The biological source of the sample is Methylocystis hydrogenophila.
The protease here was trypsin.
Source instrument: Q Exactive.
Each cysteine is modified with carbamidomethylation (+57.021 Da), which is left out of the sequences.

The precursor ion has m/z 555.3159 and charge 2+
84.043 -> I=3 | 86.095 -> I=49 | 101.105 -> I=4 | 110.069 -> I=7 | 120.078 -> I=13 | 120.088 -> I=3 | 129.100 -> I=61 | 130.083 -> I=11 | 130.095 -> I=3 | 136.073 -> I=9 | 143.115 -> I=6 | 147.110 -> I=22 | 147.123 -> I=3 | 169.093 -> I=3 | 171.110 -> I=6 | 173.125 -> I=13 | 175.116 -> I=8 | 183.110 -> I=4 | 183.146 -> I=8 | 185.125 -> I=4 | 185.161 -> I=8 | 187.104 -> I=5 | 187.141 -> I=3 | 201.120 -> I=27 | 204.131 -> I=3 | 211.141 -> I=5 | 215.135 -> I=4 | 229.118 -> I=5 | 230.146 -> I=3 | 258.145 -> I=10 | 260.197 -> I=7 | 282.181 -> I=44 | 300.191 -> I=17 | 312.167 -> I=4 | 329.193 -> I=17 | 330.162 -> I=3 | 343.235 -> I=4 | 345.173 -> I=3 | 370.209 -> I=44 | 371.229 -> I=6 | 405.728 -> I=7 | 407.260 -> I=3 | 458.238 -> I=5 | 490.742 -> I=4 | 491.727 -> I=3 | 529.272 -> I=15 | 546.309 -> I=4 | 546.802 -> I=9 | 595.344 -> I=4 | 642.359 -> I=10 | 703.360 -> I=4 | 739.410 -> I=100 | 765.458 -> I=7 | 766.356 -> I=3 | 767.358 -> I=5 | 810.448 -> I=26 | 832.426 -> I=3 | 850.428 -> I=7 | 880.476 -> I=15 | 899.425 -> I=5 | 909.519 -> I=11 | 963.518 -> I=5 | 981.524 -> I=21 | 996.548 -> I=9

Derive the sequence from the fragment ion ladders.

A precursor at m/z 555.3159 with charge 2+ means a neutral mass of 1108.617 Da.

y series from the C-terminal end, starting value H2O + H+ (19.018):
y1 175.116: +156.098 = R
y3 329.193: +154.077 = a gap that could be G + P
y4 458.238: +129.045 = E
y5 529.272: +71.034 = A
y6 642.359: +113.087 = L/I
y7 739.410: +97.051 = P
y8 810.448: +71.038 = A
y9 909.519: +99.071 = V
y10 996.548: +87.029 = S
Mass difference, last y ion to MH+: 113.08 = L/I

b ladder (N-terminus first), start = proton (1.007):
b? 300.191: +299.184 = a stretch that the mass alone does not identify
b? 371.229: +71.038 = A

These steps get as far as LSVAPLAE{154.077}R, leaving the gaps open. Any L could be I.

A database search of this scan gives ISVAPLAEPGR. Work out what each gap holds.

Gap 154.077 -> PG (154.074)
Total: 1108.624 Da calculated, 1108.617 Da from the precursor.

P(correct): 0.90
Fragment matches:
Imm-L/I: 86.095
y1: 175.116
b2-H2O: 183.110
internal-SVA: 258.145
b3-H2O: 282.181
b3: 300.191
y3-NH3: 312.167
y3: 329.193
a4: 343.235
y7 2+: 370.209
b4: 371.229
y8 2+: 405.728
y4: 458.238
y5: 529.272
precursor-H2O 2+: 546.309
precursor-NH3 2+: 546.802
y6: 642.359
y7: 739.410
y8: 810.448
y9: 909.519
y10: 996.548